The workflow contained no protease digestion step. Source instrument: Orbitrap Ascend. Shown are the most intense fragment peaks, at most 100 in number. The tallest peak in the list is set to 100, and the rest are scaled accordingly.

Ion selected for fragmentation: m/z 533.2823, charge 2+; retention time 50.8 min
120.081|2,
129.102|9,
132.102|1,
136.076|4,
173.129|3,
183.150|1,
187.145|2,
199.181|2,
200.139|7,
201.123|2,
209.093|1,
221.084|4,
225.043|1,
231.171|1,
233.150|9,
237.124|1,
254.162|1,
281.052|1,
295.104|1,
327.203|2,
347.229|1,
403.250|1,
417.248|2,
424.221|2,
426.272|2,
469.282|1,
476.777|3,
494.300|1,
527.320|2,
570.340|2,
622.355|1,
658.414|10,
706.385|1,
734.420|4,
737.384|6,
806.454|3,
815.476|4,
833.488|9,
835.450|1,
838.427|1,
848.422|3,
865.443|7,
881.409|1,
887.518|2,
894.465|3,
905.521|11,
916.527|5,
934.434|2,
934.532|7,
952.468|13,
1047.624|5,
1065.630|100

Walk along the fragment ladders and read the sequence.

The precursor at m/z 533.2823, charge 2+, has a neutral mass of 1064.550 Da.

Series: y; read from: C-terminus; start: water plus a proton (19.018):
y ion 347.229: +328.211 = residues left unassigned
y ion 494.300: +147.071 = F
y ion 622.355: +128.055 = Q
y ion 737.384: +115.029 = D
y ion 865.443: +128.059 = Q
y ion 952.468: +87.025 = S
Interval from the last y ion to the full peptide (MH+): 113.09 = L/I

From these steps alone: LSQDQF[gap 328.211]. L is written for L/I.

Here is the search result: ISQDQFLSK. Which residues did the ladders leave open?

328.211 Da is LSK, whose residues add up to 328.211.
Total: 1064.550 Da calculated, 1064.550 Da from the precursor.

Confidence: 0.99
Marked peaks:
mz,ion
347.229,y3
494.300,y4
622.355,y5
737.384,y6
865.443,y7
952.468,y8
201.123,b2
129.102,y1-H2O
848.422,y7-NH3
424.221,y7-H2O++
173.129,a2
120.081,immonium F